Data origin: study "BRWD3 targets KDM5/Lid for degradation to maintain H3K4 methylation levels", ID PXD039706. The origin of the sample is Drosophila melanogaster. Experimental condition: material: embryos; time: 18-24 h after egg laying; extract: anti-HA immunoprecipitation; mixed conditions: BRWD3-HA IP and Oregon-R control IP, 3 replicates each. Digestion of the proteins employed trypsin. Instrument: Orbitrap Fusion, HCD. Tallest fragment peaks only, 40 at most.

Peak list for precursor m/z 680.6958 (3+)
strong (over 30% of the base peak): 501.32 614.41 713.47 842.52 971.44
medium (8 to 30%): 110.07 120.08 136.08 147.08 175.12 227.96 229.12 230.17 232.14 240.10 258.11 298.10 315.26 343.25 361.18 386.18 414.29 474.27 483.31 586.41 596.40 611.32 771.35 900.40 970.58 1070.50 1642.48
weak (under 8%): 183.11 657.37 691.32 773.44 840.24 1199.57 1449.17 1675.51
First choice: (tmt)-LASIVEQVAEC(cam)HLEGR
Reliability: 0.99
Share of listed intensity explained: 82%; Bond coverage: 15 of 15; From protein: Delta-1-pyrroline-5-carboxylate synthase (P5CS, Q9VNW6); Neutral mass: 2039.066 Da
Interpreted peaks: 614.41 b4, 501.32 b3, 713.47 b5, 842.52 b6, 971.44 y8, 110.07 immonium H, 230.17 intact tag, 900.40 y7, 771.35 y6, 232.14 y2, 586.41 a4, 361.18 y3, 596.40 b4-H2O, 970.58 b7, 483.31 b3-H2O, 175.12 y1, 414.29 b2, 474.27 y4, 1070.50 y9, 611.32 y5, 386.18 y6 2+, 229.12 internal VE, 240.10 internal EQ-H2O, 298.10 internal C(cam)H, 315.26 a1, 343.25 b1, 258.11 internal EQ